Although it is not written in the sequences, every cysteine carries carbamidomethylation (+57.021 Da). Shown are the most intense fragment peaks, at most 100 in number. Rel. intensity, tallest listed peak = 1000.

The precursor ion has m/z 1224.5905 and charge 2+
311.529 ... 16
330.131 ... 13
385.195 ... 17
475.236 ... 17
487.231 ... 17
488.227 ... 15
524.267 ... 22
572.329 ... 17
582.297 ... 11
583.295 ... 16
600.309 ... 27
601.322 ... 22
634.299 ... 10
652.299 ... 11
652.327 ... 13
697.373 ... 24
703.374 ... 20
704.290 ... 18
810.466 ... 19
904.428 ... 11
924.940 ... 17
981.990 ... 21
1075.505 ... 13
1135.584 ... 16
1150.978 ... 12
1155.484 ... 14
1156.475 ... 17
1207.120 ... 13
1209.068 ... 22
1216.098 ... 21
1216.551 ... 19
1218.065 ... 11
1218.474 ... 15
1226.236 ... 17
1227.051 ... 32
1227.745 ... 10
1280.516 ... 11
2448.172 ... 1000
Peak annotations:
b5	487.231
b6-H2O	582.297
b6-NH3	583.295
b6	600.309
y5-H2O	634.299
y5	652.299
b7	697.373
b8	810.466
y16++	924.940
y10	1155.484
precursor-NH3++	1216.098
precursor	2448.172
Candidate: GINAMLPIQQNLSNGNMEANYR
Probability correct: 90%
Other candidates: -
PTMs: none | Elemental formula: C102H166N32O34S2 | Monoisotopic mass: 2447.1686 Da | Matched intensity: 73% | Bonds covered: 6 of 21 | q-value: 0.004 | Organism: Flavobacterium johnsoniae | Specificity: one end was not made by the enzyme | Order not fixed by the main ion series: G1-M5, Q9-L12, S13-M17, E18-R22

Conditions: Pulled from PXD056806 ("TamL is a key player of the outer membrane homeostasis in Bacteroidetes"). The sample material stems from Flavobacterium johnsoniae. Experimental condition: medium: CYE medium. The peptides result from digestion with trypsin. Spectra were acquired on timsTOF Pro.